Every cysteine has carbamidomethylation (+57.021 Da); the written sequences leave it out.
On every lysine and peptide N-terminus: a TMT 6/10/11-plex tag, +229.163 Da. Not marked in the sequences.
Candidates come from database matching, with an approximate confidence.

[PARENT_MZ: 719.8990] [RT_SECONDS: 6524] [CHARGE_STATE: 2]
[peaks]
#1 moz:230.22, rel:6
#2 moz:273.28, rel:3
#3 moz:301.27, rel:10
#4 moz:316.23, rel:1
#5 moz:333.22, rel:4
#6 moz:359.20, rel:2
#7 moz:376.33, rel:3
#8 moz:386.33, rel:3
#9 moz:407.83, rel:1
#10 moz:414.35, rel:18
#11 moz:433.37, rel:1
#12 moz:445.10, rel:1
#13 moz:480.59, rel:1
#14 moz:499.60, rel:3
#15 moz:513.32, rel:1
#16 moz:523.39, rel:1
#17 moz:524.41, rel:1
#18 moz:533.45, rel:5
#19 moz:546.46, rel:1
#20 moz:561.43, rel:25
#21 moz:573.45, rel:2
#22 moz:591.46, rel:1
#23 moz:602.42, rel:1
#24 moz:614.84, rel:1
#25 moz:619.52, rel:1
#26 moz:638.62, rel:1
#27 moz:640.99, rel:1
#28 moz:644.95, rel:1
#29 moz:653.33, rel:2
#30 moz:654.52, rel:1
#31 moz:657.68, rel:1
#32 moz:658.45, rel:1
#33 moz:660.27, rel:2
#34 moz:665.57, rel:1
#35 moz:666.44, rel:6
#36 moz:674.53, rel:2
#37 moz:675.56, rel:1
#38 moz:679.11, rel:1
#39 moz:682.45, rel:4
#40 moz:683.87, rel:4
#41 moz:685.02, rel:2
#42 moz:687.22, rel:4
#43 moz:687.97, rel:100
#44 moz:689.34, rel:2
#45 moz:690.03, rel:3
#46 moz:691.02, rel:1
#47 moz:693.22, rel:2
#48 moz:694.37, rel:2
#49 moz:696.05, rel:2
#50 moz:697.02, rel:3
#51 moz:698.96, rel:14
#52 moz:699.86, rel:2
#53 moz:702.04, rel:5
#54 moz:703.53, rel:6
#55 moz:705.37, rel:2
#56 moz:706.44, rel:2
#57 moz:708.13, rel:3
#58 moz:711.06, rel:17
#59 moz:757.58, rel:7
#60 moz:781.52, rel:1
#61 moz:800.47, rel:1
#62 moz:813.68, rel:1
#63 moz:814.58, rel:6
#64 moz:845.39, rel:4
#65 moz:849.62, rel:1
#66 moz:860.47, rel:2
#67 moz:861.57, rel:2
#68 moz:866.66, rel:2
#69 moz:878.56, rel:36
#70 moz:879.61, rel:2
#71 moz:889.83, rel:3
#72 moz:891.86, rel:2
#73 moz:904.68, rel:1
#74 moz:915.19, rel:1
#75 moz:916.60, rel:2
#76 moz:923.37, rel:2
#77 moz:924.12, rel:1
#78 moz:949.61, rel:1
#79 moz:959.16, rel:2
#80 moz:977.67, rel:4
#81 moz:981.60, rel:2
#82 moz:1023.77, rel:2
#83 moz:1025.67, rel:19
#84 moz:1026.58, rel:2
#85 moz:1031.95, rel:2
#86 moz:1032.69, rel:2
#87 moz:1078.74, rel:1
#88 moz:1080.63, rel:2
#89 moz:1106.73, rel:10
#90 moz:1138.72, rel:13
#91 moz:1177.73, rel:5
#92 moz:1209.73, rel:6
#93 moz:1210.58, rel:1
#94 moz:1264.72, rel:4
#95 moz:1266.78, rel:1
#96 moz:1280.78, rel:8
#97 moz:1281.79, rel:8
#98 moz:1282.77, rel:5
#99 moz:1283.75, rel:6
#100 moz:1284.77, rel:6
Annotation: 333.22 (y3) | 682.45 (y6) | 878.56 (y8) | 1025.67 (y9) | 1138.72 (y10) | 301.27 (b1) | 414.35 (b2) | 561.43 (b3) | 757.58 (b5) | 814.58 (b6) | 977.67 (b7) | 1106.73 (b8) | 1177.73 (b9) | 1264.72 (b10) | 273.28 (a1) | 386.33 (a2) | 533.45 (a3) | 711.06 (precursor-H2O++) | 879.61 (y8 M+1) | 1026.58 (y9 M+1)
Peptide: ALFPVGYEASR
Estimated confidence: very strong
Formula: C64[13C]4H104N15[15N]O18; Theoretical neutral mass: 1437.7819 Da; Error: +1.1 ppm; Organism: Homo sapiens; Residues the ladder does not order: P4-V5

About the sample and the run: The sample derives from Homo sapiens. The sample: run type: fraction series; strain: Jurkat; material: cells; health: T-cell acute lymphoblastic leukemia cell line; time: 4 hours; tmt channels: vehicle (DMSO) x3, ALV1 1 µM, ALV2 1 µM; fraction: 18. Enzymatic digestion was performed using trypsin. Instrument: Orbitrap Fusion Lumos; fragmentation: CID. Fragment tolerance: 0.5 m/z.